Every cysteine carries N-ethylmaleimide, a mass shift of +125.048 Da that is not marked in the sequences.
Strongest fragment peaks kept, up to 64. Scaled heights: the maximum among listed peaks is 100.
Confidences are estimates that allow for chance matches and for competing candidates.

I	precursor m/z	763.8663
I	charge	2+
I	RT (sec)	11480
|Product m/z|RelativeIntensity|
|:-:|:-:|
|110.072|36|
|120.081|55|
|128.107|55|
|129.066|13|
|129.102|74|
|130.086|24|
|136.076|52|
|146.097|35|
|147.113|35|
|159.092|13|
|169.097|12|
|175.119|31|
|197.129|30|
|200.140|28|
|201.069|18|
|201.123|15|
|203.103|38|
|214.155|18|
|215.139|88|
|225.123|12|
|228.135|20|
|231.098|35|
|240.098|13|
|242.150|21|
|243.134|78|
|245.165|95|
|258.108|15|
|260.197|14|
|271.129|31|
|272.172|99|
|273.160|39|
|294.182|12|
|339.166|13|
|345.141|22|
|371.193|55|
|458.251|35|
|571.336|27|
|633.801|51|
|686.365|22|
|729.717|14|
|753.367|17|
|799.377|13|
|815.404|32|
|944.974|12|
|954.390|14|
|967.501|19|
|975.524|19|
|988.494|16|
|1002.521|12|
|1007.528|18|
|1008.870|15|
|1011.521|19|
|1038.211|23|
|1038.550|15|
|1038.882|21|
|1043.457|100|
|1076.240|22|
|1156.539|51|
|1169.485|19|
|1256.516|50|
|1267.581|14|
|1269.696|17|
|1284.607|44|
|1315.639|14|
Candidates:
  LEQLCEDLWPR | 0.99
Molecular formula: C68H103N17O21S; Intensity explained: 38%; Backbone bonds with an ion: 9 of 10; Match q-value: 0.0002; Measured neutral mass: 1525.718 Da; Residues the ladder does not order: L1-E2
Annotated peaks:
175.119  y1
272.172  y2
458.251  y3
571.336  y4
686.365  y5
815.404  y6
1043.457  y7
1156.539  y8
1284.607  y9
243.134  b2
371.193  b3
1267.581  y9-NH3
633.801  y9-H2O 2+
225.123  b2-H2O
215.139  a2
159.092  imm(W)

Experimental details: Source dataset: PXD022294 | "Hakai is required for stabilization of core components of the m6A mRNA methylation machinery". The analysed material came from Drosophila melanogaster. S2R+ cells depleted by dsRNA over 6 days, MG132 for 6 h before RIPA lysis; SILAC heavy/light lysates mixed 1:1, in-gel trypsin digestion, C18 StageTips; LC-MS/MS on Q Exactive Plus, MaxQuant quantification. Sample conditions: strain: S2R+; material: cells; genotype: control knockdown (lacZ dsRNA). Digest: trypsin. The mass spectrometer used was Q Exactive Plus, with HCD as the fragmentation method.